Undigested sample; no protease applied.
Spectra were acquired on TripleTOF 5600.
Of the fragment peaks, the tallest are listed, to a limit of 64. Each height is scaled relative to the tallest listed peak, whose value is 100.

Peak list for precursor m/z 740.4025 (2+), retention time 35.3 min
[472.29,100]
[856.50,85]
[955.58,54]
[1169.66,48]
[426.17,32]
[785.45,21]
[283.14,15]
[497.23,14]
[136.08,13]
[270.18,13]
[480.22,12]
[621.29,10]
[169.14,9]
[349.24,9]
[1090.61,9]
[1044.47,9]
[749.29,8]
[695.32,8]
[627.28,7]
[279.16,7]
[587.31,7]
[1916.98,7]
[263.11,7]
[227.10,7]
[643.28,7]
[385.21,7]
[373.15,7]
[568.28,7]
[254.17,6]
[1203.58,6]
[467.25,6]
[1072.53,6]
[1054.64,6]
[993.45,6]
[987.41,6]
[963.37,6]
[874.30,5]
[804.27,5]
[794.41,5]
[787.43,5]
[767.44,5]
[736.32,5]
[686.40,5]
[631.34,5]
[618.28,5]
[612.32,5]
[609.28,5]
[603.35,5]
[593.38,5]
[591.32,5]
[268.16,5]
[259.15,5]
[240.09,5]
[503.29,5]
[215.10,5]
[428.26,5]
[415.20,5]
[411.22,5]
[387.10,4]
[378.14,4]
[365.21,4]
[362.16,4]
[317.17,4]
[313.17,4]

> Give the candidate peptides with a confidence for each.
1. YFDVVAVVDPVTR [0.99]

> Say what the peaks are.
m/z 136.08: imm Y
m/z 259.15: y2-NH3
m/z 263.11: int. FD
m/z 270.18: int. VVA
m/z 283.14: a2
m/z 385.21: int. DVVA
m/z 411.22: int. VVDP
m/z 426.17: b3
m/z 472.29: y4
m/z 587.31: y5
m/z 686.40: y6
m/z 695.32: b6
m/z 767.44: y7-H2O
m/z 785.45: y7
m/z 794.41: b7
m/z 856.50: y8
m/z 955.58: y9
m/z 1054.64: y10
m/z 1169.66: y11

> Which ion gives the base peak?
For m/z 472.29, the assignment is y4: the last 4 residues (PVTR), charge 1+.